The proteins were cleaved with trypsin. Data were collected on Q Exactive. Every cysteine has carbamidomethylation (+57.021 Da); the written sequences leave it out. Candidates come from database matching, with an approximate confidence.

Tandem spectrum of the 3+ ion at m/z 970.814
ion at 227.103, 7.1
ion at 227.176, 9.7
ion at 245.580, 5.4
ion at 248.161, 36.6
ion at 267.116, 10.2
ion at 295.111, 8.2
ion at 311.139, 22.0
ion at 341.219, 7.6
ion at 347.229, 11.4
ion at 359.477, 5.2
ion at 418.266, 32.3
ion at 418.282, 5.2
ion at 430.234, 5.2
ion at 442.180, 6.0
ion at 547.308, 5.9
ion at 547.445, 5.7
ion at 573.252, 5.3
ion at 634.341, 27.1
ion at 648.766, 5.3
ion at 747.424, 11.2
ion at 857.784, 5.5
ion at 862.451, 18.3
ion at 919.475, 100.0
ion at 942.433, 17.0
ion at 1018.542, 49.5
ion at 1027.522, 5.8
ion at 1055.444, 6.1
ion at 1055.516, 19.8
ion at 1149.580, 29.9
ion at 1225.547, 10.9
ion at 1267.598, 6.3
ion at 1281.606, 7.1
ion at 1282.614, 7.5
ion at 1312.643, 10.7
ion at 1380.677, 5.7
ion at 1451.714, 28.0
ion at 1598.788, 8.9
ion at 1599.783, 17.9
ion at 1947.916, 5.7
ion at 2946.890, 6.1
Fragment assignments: [(248.161, "y2 +TK"), (347.229, "y3 +V"), (418.266, "y4 +A"), (547.308, "y5 +E"), (634.341, "y6 +S"), (747.424, "y7 +I"), (862.451, "y8 +D"), (919.475, "y9 +G"), (1018.542, "y10 +V"), (1149.580, "y11 +M"), (1312.643, "y12 +Y"), (227.176, "b2 +IL"), (341.219, "b3 +N"), (942.433, "b8"), (1055.516, "b9 +L"), (1281.606, "b11 +PE"), (1380.677, "b12 +V"), (1451.714, "b13 +A"), (1598.788, "b14 +F"), (1282.614, "b23^2"), (1027.522, "a9"), (227.103, "int(PE)"), (267.116, "int(YM-28)"), (295.111, "int(YM)"), (311.139, "int(FY)"), (442.180, "int(FYM)")]
Proposed sequence: ILNGEYDHLPEVAFYMVGDISEAVTK (confident)
Modifications: none
Intensity explained: 84%
Bond coverage: 18 of 25
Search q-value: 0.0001
Order not shown by the fragments: G4-H8, P10-E11, T25-K26